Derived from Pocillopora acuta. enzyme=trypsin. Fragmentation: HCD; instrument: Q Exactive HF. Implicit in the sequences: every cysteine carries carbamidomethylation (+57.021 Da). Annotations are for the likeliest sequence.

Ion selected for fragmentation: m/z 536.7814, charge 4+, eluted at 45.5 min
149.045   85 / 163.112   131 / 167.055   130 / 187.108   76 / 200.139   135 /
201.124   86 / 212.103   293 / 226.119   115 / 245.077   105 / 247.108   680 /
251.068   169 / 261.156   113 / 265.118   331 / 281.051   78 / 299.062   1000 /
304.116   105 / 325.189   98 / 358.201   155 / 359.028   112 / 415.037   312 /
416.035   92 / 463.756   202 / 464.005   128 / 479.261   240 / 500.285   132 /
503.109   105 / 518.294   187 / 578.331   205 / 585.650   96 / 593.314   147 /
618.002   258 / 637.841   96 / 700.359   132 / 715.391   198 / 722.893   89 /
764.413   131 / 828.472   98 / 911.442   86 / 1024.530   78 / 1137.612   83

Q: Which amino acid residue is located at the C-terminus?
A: Residue: lysine (K).

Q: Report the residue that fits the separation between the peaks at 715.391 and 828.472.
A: Gap of 113.081 observed, consistent with residue mass 113.084 for leucine or isoleucine (L/I).

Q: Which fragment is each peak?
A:
y_2: 261.156
y_4: 479.261
y_5: 578.331
y_6: 715.391
y_6++: 358.201
y_7: 828.472
y_10++: 593.314
y_12++: 700.359
y_13++: 764.413
y_15+++: 585.650
y_16+++: 618.002
y_16++++: 463.756
a_2: 265.118
internal-PNI: 325.189
y_16++++ isotope: 464.005

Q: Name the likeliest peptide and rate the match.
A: EYPNIKDVDELLHVAFNK [99%]